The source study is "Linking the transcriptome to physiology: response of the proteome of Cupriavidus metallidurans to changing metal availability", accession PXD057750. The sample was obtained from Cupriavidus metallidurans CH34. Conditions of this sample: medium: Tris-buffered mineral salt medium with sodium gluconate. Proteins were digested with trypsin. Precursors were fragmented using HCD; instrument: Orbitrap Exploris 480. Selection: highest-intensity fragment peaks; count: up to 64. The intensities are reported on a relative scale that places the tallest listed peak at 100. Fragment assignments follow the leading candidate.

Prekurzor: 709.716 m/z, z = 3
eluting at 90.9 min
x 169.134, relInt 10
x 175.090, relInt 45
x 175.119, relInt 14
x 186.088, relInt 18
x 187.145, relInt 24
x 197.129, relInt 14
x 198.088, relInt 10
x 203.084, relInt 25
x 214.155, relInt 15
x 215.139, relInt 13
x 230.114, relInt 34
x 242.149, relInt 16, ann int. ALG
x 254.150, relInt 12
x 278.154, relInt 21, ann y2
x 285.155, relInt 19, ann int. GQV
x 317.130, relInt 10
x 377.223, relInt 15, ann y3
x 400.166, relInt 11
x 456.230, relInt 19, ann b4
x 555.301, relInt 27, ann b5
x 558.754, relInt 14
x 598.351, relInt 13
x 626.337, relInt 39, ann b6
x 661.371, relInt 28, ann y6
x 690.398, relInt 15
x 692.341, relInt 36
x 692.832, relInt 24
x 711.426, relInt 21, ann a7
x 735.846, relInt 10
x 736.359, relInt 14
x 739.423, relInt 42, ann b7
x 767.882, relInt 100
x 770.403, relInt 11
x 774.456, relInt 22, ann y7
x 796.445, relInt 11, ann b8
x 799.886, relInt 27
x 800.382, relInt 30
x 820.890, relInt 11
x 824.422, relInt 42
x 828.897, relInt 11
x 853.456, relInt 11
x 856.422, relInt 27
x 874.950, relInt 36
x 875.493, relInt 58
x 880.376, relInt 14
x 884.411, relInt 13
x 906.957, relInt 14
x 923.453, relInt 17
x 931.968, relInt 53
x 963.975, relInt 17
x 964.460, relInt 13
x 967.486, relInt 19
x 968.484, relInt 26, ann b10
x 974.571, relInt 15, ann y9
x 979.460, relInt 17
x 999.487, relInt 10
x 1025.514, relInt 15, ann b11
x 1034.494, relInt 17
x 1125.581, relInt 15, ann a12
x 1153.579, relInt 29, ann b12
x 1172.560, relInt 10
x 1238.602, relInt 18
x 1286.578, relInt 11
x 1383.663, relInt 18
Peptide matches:
1. RGNQVALGGDGQVTLGNIVMK [high]
Modified residues: none | Molecular formula: C89H155N29O29S | Intensity explained: 27% | Protein's organism: Cupriavidus metallidurans | Residues the ladder does not order: R1-Q4, G9-D10, V13-T14, G16-I18, M20-K21